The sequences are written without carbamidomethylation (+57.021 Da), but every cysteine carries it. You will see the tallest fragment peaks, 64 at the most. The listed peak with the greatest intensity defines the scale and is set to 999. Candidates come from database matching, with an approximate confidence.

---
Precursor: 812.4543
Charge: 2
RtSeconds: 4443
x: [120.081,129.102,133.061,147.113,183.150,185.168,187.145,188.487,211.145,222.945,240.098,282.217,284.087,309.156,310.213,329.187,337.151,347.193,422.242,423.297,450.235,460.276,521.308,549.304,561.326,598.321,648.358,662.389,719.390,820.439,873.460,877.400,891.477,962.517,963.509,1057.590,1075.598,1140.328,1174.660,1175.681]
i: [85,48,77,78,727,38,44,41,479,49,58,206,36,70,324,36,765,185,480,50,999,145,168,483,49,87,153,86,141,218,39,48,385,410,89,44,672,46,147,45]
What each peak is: y1 at 147.113 | y3 at 347.193 | y4 at 460.276 | y5 at 561.326 | y6 at 648.358 | y7 at 719.390 | y8 at 820.439 | y9 at 891.477 | y10 at 962.517 | y11 at 1075.598 | y12 at 1174.660 | b2 at 240.098 | b3 at 337.151 | b4 at 450.235 | b5 at 549.304 | b6 at 662.389 | y1-H2O at 129.102 | y9-H2O at 873.460 | y11-H2O at 1057.590 | a3 at 309.156 | a4 at 422.242 | a5 at 521.308 | int(PL-CO) at 183.150 | int(PL) at 211.145 | int(PLV) at 310.213 | int(PLVL) at 423.297
What it could be: {"[Gln->pyro-Glu]-QQPLVLAATASTIAEK": 0.99}
Molecular formula: C72H122N18O24
Calculated monoisotopic mass: 1622.8879 Da
Explained intensity: 89%
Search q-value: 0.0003
Protein: Uncharacterized protein (SMACR_00557, A0A8S9A5M3)
Protein positions: 27-42
Taxon: Sordaria macrospora
Neutral mass: 1622.894 Da
Order not shown by the fragments: Q1-Q2, A14-E15

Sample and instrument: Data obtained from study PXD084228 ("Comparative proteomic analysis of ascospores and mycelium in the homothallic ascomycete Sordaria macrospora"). Taxon: Sordaria macrospora. Proteolysis was carried out with trypsin. Instrument: Q Exactive HF, HCD.